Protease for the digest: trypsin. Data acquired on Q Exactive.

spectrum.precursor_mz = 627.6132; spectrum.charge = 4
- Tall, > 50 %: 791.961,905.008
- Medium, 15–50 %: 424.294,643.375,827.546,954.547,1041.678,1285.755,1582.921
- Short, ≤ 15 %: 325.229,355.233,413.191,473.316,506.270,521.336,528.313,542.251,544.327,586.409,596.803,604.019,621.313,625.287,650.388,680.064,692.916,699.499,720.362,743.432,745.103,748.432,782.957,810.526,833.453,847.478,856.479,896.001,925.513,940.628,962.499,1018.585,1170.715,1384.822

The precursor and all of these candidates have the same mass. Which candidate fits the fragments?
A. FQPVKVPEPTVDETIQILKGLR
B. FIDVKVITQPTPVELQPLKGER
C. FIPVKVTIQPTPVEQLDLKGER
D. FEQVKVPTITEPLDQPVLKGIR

(A)
Matched ions (b and y): 21 for A, 1 for B, 0 for C and 2 for D.

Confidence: 99%
Annotation: int(IQI) 355.233; int(PVKV) 424.294; y4 473.316; y9^2 521.336; y14^3 528.313; y5 586.409; y11^2 643.375; int(PVKVPE) 650.388; y12^2 692.916; y6 699.499; y13^2 743.432; y14-H2O^2 782.957; y14^2 791.961; y7-NH3 810.526; y7 827.546; y15-H2O^2 847.478; y15^2 856.479; y16-H2O^2 896.001; y16^2 905.008; b8 925.513; y8 940.628; y17^2 954.547; y18^2 1018.585; y9 1041.678; y10 1170.715; y11 1285.755; y12 1384.822; y14 1582.921